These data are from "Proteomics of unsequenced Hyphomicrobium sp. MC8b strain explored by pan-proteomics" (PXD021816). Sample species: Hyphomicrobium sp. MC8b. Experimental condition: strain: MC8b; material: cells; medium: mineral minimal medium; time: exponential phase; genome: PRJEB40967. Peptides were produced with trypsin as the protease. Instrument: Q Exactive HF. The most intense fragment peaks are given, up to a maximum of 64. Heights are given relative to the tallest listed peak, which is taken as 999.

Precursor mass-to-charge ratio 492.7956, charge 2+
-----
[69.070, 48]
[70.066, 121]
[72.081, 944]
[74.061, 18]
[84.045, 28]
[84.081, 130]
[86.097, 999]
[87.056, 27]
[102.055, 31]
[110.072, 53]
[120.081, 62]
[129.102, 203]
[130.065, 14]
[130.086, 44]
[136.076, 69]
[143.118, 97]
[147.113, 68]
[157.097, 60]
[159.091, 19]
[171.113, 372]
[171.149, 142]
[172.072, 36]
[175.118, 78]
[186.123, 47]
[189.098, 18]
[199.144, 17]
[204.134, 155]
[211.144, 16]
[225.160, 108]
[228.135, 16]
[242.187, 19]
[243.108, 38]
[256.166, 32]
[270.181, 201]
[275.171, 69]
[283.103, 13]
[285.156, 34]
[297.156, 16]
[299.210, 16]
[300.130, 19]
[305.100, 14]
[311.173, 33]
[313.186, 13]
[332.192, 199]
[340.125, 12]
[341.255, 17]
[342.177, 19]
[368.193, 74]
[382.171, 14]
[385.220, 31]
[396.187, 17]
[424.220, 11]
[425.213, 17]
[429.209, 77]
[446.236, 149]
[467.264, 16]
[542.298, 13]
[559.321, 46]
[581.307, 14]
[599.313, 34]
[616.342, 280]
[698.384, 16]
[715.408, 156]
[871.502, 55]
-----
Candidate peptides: {"IGVVGLNGAGK": "near certain"}
Mods: none
Error: +0.3 ppm
Explained intensity: 83%
Backbone bonds with an ion: 10 of 10
From protein: Energy-dependent translational throttle protein EttA (ettA, N0B6I2)
Stretches of unproven order: none
Fragment annotation: {"72.08": "imm V", "84.08": "imm K-NH3", "86.10": "imm L/I", "87.06": "imm N", "129.10": "y1-H2O", "130.09": "y1-NH3", "143.12": "a2", "147.11": "y1", "157.10": "GV internal", "171.11": "b2", "171.15": "VV-CO internal", "172.07": "NG internal", "186.12": "y2-H2O", "199.14": "VV internal", "204.13": "y2", "228.14": "LN internal", "242.19": "a3", "243.11": "NGA internal", "256.17": "GVV internal", "270.18": "b3", "275.17": "y3", "285.16": "GLN internal", "300.13": "NGAG internal", "313.19": "GVVG internal", "332.19": "y4", "342.18": "GLNG internal", "429.21": "y5-NH3", "446.24": "y5", "542.30": "y6-NH3", "559.32": "y6", "599.31": "y7-NH3", "616.34": "y7", "698.38": "y8-NH3", "715.41": "y8", "871.50": "y10"}